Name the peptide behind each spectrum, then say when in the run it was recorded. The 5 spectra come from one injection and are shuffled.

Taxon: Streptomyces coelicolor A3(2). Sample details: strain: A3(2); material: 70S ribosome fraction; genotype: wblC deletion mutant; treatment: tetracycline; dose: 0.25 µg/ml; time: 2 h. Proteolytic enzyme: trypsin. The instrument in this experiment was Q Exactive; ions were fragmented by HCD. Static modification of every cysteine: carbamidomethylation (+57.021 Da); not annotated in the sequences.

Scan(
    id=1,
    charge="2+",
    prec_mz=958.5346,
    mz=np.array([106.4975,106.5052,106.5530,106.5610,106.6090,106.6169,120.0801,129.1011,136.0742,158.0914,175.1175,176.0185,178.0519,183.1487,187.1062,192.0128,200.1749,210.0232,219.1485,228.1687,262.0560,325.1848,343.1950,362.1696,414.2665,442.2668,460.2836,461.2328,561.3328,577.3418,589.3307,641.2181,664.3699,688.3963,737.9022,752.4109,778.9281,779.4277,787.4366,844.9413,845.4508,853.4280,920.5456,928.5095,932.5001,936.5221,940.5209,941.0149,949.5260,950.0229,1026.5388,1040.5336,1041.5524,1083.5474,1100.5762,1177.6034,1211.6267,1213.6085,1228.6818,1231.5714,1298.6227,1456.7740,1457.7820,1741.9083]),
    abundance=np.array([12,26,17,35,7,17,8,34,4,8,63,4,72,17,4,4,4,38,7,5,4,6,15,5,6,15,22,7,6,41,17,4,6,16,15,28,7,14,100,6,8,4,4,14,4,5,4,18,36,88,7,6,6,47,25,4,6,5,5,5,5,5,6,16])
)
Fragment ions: 175.12 is y1, 460.28 is y4, 1100.58 is y11, 1228.68 is y12, 737.90 is y14++, 787.44 is y15++, 844.94 is y16++, 228.17 is b2, 343.20 is b3, 442.27 is b4, 589.33 is b5, 688.40 is b6, 664.37 is b13++, 1456.77 is b14, 158.09 is y1-NH3, 1083.55 is y11-NH3, 1211.63 is y12-NH3, 1457.78 is y14-NH3, 778.93 is y15-NH3++, 325.18 is b3-H2O, 200.17 is a2, 414.27 is a4, 561.33 is a5, 949.53 is prec-H2O++, 950.02 is prec-NH3++, 362.17 is internal-DVF, 461.23 is internal-VDVF, 120.08 is F immonium
Ranking:
* KVDVFVKGPGSGRETAIR (near certain)
tR = 26.8 min

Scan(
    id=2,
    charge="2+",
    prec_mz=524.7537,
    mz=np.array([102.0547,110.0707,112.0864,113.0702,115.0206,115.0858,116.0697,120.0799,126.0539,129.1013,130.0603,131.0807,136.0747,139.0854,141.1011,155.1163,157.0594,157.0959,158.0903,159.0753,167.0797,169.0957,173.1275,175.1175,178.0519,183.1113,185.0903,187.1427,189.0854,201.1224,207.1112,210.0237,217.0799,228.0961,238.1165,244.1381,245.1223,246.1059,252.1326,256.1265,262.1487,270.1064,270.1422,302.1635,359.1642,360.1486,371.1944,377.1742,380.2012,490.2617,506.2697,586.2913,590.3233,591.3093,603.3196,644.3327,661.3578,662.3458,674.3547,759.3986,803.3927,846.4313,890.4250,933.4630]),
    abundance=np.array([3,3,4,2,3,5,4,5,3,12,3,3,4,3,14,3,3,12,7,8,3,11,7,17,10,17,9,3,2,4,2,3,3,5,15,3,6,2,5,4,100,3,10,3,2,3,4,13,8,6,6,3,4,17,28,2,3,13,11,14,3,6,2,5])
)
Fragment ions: 175.12 is y1, 506.27 is y4, 603.32 is y5, 302.16 is y5++, 674.35 is y6, 803.39 is y7, 890.43 is y8, 159.08 is b2, 246.11 is b3, 158.09 is y1-NH3, 586.29 is y5-NH3, 228.10 is b3-H2O, 131.08 is a2, 102.05 is E immonium, 112.09 is R-NH3 immonium, 120.08 is F immonium
Ranking:
* TGSEAPPSFR (near certain)
tR = 19.8 min

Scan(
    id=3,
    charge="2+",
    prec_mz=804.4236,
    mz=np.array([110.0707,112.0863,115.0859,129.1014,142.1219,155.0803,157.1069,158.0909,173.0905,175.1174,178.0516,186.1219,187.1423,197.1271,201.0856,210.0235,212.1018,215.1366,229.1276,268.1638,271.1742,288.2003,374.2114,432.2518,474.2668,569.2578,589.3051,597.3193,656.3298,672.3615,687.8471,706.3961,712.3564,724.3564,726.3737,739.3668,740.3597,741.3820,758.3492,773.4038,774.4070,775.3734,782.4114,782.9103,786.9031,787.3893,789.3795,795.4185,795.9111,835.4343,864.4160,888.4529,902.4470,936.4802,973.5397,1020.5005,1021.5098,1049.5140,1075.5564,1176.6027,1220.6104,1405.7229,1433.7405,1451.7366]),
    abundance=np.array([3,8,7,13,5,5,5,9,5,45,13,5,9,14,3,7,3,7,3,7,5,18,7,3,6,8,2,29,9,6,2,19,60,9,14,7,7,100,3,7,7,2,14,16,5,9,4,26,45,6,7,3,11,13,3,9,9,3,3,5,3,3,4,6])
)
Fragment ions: 175.12 is y1, 374.21 is y4, 706.40 is y7, 835.43 is y8, 936.48 is y9, 597.32 is y11++, 215.14 is b2, 672.36 is b6, 773.40 is b7, 902.45 is b8, 1049.51 is b9, 1433.74 is b14, 157.11 is y1-H2O, 158.09 is y1-NH3, 229.13 is y2-NH3, 1075.56 is y10-NH3, 1176.60 is y11-NH3, 739.37 is y14-NH3++, 197.13 is b2-H2O, 268.16 is b3-H2O, 187.14 is a2, 1405.72 is a14, 795.42 is prec-H2O++, 795.91 is prec-NH3++, 155.08 is internal-TA-H2O, 173.09 is internal-TA, 186.12 is internal-GK, 201.09 is internal-AE, 112.09 is R-NH3 immonium
Ranking:
* LTAETRTEFGKGAAR (near certain)
tR = 13.5 min

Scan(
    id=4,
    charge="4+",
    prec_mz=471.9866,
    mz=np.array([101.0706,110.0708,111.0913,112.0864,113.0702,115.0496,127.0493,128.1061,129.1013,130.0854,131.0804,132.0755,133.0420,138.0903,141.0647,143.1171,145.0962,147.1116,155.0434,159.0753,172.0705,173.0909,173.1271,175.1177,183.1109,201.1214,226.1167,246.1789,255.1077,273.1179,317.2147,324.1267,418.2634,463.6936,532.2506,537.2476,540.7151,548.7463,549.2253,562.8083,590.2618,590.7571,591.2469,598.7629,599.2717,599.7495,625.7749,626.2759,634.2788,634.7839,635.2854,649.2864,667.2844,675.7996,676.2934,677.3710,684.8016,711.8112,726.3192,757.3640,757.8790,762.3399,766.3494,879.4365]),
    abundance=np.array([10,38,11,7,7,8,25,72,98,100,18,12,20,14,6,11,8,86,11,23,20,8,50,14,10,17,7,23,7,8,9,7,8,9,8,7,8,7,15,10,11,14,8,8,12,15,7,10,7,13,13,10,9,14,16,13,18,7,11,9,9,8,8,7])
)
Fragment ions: 147.11 is y1, 246.18 is y2, 317.21 is y3, 418.26 is y4, 562.81 is y10++, 757.36 is y13++, 201.12 is b2, 649.29 is b11++, 129.10 is y1-H2O, 130.09 is y1-NH3, 183.11 is b2-H2O, 173.13 is a2, 255.11 is internal-TGN-H2O, 273.12 is internal-TGN, 537.25 is internal-HQRD, 101.07 is Q immonium, 110.07 is H immonium, 112.09 is R-NH3 immonium, 133.04 is C(cam) immonium
Ranking:
* VTGNCTQHQRDVATAVK (near certain)
tR = 9.0 min

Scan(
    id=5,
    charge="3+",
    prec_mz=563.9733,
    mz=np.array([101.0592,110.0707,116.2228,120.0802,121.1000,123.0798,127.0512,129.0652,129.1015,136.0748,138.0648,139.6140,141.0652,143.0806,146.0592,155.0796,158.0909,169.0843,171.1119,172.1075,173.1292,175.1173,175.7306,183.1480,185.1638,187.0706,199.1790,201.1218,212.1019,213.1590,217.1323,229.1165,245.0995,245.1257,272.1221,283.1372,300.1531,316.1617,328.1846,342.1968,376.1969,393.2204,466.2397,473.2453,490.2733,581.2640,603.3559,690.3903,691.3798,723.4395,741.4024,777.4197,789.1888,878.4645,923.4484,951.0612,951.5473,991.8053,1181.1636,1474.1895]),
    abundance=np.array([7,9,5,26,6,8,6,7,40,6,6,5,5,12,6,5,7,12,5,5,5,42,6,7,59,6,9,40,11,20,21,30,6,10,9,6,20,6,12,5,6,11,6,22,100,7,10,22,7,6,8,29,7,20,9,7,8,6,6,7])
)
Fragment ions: 175.12 is y1, 393.22 is y3, 490.27 is y4, 603.36 is y5, 690.39 is y6, 777.42 is y7, 878.46 is y8, 213.16 is b2, 328.18 is b3, 741.40 is b8, 158.09 is y1-NH3, 376.20 is y3-NH3, 473.25 is y4-NH3, 185.16 is a2, 129.07 is internal-AG, 143.08 is internal-AA, 201.12 is internal-SL, 217.13 is internal-PF-CO, 229.12 is internal-LD, 245.13 is internal-PF, 300.15 is internal-DLA, 316.16 is internal-PFA, 342.20 is internal-LDL, 120.08 is F immonium
Ranking:
* VLDLAAGTATSSLPFAR (near certain)
tR = 75.9 min